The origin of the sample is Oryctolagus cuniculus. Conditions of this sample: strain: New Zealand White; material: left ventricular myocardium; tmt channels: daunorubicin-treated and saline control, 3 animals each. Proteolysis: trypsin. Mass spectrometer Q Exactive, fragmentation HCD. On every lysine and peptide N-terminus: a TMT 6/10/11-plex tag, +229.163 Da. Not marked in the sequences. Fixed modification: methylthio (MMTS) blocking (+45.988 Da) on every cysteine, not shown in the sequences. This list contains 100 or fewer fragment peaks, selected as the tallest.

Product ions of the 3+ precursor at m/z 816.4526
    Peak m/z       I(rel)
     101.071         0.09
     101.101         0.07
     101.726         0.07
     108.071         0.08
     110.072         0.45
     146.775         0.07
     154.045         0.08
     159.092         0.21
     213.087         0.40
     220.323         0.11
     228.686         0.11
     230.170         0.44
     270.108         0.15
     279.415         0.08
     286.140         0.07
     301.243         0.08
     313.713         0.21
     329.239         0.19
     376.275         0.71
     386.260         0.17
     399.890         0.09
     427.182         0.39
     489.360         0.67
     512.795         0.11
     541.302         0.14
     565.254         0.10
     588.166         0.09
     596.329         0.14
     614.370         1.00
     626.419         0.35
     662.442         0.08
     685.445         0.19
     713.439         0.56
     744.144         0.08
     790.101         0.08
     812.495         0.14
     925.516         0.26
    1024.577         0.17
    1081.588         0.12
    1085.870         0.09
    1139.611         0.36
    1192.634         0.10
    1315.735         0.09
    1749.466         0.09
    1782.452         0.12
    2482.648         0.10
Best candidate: VGIDVPDVDVQGPDWHLK
Conf.: near certain
Modifications: only the fixed ones | Formula: C106[13C]8H177N25[15N]2O32 | Calculated monoisotopic mass: 2446.3262 Da | Precursor mass error: +4.0 ppm | Backbone bonds with an ion: 13 of 17 | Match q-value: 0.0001 | Neutral mass: 2446.336 Da | Order not fixed by the main ion series: I3-D4, P6-D7, V10-Q11, P13-D14
What each peak is:
376.275,y1
489.360,y2
626.419,y3
313.713,y3++
812.495,y4
512.795,y6++
1081.588,y7
541.302,y7++
329.239,b1
386.260,b2
614.370,b4
713.439,b5
925.516,b7
1024.577,b8
1139.611,b9
1192.634,y8-NH3
596.329,y8-H2O++
301.243,a1
685.445,a5
213.087,internal PD
270.108,internal GPD
286.140,internal GID
427.182,internal DVPD
101.071,imm Q
110.072,imm H
159.092,imm W
230.170,whole tag